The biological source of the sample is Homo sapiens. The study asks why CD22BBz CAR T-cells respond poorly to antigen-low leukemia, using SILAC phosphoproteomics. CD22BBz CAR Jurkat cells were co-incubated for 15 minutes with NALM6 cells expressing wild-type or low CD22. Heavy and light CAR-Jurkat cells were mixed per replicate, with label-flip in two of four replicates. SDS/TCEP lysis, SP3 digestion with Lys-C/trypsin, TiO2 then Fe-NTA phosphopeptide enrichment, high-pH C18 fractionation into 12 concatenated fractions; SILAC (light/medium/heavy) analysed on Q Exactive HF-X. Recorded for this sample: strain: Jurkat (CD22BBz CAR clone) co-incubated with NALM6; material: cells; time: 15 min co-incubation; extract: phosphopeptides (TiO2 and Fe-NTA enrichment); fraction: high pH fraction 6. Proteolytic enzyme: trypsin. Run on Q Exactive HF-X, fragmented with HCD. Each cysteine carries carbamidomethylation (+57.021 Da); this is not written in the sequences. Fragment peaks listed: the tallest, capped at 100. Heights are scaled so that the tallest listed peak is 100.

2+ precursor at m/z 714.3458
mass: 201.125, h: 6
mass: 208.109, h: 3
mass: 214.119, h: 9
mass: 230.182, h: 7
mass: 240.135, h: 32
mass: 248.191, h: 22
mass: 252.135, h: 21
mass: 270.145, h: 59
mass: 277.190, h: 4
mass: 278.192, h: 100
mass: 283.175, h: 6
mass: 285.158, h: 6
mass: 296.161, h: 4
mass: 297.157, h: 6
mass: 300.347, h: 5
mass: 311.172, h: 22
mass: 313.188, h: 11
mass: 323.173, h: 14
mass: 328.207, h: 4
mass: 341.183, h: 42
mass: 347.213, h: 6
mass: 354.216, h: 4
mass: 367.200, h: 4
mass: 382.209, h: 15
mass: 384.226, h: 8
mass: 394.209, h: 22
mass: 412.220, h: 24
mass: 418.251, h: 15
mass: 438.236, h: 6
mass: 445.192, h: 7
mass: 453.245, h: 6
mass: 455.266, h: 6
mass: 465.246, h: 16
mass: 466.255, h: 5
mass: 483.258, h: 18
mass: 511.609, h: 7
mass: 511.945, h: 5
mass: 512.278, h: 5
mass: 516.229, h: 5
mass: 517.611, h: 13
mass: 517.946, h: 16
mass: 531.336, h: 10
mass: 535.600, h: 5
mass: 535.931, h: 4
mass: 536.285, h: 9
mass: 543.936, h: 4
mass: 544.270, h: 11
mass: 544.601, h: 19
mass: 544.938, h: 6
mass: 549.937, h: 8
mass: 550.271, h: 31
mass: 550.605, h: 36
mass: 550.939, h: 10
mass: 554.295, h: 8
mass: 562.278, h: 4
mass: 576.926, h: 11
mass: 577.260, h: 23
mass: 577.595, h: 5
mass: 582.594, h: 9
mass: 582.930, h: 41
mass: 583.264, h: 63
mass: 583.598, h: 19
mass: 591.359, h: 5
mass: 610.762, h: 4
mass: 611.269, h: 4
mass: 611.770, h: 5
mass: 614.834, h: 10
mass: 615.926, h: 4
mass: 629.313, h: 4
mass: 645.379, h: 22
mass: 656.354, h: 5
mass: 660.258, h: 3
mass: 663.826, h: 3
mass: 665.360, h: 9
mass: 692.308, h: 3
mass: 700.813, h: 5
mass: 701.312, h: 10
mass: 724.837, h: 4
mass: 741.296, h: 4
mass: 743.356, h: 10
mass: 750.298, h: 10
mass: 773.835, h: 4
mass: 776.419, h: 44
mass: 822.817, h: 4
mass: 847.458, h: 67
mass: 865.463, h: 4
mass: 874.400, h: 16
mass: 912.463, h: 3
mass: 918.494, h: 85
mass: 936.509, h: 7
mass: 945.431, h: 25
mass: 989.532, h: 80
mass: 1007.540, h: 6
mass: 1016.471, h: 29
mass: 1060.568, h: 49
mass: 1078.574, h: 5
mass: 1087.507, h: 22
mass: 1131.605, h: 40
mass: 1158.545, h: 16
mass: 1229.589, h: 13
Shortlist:
- TPAAAAAMNLAS[+79.9663]PR[+6.0201], 99%
PTMs: phosphorylation on S12 and a heavy SILAC label on R14
Calculated monoisotopic mass: 1426.6735 Da
Backbone bonds with an ion: 12 of 13
Precursor neutral mass: 1426.677 Da
Residues the ladder does not order: P13-R14
Identified fragments:
214.12  internal AAA
240.14  internal PAA
252.14  b3-H2O
270.15  b3
278.19  y2
285.16  internal AAAA
311.17  internal PAAA
313.19  a4
323.17  b4-H2O
341.18  b4
347.21  y3-H3PO4
382.21  internal PAAAA
384.23  a5
394.21  b5-H2O
412.22  b5
418.25  y4-H3PO4
445.19  y3
453.25  internal PAAAAA
465.25  b6-H2O
483.26  b6
516.23  y4
531.34  y5-H3PO4
536.29  b7-H2O
554.30  b7
614.83  y13-H3PO4 2+
629.31  y5
645.38  y6-H3PO4
663.83  y13 2+
665.36  precursor-H3PO4 2+
743.36  y6
776.42  y7-H3PO4
847.46  y8-H3PO4
874.40  y7
912.46  b10
918.49  y9-H3PO4
945.43  y8
989.53  y10-H3PO4
1016.47  y9
1060.57  y11-H3PO4
1087.51  y10
1131.61  y12-H3PO4
1158.55  y11
1229.59  y12